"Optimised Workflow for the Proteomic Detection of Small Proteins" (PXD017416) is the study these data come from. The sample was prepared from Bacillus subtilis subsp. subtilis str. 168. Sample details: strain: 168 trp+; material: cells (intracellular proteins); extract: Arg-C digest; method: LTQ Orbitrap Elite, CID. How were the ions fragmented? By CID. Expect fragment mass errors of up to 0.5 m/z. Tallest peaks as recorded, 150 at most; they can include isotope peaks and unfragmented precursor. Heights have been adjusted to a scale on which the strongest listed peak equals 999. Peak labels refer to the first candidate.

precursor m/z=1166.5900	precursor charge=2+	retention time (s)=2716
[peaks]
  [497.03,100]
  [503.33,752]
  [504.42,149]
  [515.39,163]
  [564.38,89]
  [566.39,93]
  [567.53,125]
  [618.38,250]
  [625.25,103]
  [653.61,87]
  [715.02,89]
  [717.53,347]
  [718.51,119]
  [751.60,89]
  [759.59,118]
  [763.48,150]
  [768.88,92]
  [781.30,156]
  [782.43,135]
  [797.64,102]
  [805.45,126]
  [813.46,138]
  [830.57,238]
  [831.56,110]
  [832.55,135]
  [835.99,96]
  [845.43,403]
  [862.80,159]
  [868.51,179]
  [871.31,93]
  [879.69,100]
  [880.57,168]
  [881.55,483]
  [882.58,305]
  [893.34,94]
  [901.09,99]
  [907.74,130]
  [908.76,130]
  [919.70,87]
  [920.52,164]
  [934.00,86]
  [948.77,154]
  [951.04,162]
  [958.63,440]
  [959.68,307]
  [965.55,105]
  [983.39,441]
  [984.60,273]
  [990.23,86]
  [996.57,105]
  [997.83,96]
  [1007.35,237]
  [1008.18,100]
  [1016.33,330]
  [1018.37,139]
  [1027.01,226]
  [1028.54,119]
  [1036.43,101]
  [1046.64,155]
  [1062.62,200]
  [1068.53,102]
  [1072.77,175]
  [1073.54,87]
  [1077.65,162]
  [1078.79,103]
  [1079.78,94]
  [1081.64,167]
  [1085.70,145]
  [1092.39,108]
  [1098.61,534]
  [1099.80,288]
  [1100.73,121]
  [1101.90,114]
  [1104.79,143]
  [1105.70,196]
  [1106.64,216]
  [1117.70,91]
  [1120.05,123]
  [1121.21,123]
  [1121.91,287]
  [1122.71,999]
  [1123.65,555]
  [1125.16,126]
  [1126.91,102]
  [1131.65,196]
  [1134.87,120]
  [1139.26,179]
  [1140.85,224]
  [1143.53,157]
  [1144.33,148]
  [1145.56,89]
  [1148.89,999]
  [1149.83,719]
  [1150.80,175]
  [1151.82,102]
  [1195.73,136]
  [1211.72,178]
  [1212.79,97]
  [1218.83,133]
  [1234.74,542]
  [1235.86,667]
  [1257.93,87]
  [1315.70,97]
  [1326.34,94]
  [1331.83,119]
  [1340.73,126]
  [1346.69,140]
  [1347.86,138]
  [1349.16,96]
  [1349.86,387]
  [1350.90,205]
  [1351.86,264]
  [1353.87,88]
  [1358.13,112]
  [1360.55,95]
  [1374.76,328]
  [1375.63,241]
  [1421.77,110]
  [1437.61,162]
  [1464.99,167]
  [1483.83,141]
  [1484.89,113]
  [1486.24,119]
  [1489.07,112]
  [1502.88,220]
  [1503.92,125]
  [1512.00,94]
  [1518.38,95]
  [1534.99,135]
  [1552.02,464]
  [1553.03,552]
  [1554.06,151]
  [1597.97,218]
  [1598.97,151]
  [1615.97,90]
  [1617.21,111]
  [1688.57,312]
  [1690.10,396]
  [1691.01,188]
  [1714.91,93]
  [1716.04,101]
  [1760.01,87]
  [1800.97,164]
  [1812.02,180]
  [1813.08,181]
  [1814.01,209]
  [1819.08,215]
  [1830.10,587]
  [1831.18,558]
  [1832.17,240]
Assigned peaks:
503.33  y4
618.38  y5 +D
717.53  y6 +V
830.57  y7 +I
958.63  y8 +K
1121.91  y9 +Y
1234.74  y10 +L
1349.86  y11 +D
1464.99  y12 +D
1552.02  y13 +S
845.43  y14^2+ +H
1016.33  y17^2+ +NVE
515.39  b5
781.30  b7 +EH
868.51  b8 +S
983.39  b9 +D
1098.61  b10 +D
1211.72  b11 +L
1374.76  b12 +Y
1502.88  b13 +K
1615.97  b14 +I
1714.91  b15 +V
1830.10  b16 +D
763.48  b7-H2O
965.55  b9-H2O
1597.97  b14-H2O
1812.02  b16-H2O
504.42  y4 13C
718.51  y6 13C
831.56  y7 13C
959.68  y8 13C
1099.80  b10 13C
1212.79  b11 13C
1350.90  y11 13C
1375.63  b12 13C
1503.92  b13 13C
1553.03  y13 13C
1598.97  b14-H2O 13C
1716.04  b15 13C
1813.08  b16-H2O 13C
1831.18  b16 13C
Leading candidate: STINVEHSDDLYKIVDTLNR
Estimated probability: 0.99
Modifications: none
Formula: C100H162N28O36
Theoretical neutral mass: 2331.1707 Da
Error: -2.2 ppm
Backbone bonds with an ion: 13 of 19
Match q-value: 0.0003
Species: Bacillus subtilis
Specificity: one end was not made by the enzyme
Order taken from the database: S1-I3, N4-V5, T17-R20